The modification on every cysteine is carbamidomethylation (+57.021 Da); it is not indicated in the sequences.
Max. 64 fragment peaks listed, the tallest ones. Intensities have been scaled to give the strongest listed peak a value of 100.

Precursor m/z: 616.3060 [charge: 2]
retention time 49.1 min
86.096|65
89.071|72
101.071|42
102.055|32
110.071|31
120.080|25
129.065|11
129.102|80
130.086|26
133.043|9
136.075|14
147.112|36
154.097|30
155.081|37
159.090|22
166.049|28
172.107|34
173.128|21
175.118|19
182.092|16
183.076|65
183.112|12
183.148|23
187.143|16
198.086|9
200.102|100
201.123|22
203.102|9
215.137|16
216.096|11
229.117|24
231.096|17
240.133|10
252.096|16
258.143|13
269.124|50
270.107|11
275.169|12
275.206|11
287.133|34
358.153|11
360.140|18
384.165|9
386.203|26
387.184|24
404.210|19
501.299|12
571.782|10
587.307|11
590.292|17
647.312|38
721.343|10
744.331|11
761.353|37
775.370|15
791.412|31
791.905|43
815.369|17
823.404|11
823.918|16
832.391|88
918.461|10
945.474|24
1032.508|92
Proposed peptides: {"AQSIANGWQEK": "99%"}
Molecular formula: C53H82N16O18; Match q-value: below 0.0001; Protein match: Major facilitator superfamily domain-containing protein 10 (MEDL_15853, A0A8S3R271); Precursor neutral mass: 1230.597 Da; Order not fixed by the main ion series: A1-Q2, Q9-E10
Peak identities: y1+ (147.112) | y3+ (404.210) | y4+ (590.292) | y5+ (647.312) | y6+ (761.353) | y7+ (832.391) | y8+ (945.474) | y9+ (1032.508) | b2+ (200.102) | b3+ (287.133) | y1-H2O+ (129.102) | y1-NH3+ (130.086) | y2-H2O+ (258.143) | y3-H2O+ (386.203) | y3-NH3+ (387.184) | y6-NH3+ (744.331) | y7-NH3+ (815.369) | y10-H2O++ (571.782) | b2-H2O+ (182.092) | b2-NH3+ (183.076) | b3-H2O+ (269.124) | b3-NH3+ (270.107) | a2+ (172.107) | int SI-CO (173.128) | int SI-H2O (183.112) | int QS-H2O (198.086) | int SI (201.123) | int QS (216.096) | imm(L/I) (86.096) | imm(Q) (101.071) | imm(E) (102.055) | imm(W) (159.090)

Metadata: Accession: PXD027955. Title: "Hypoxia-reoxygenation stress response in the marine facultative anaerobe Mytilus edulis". Sample from Mytilus edulis. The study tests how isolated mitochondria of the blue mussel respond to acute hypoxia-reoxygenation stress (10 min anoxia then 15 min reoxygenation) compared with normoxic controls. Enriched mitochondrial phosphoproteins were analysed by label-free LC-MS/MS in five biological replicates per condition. Experimental condition: material: digestive gland mitochondria; extract: phosphoprotein enrichment; treatment: hypoxia-reoxygenation (10 min anoxia, 15 min reoxygenation). Enzymatic digestion was performed using trypsin. The peptides were measured on Q Exactive.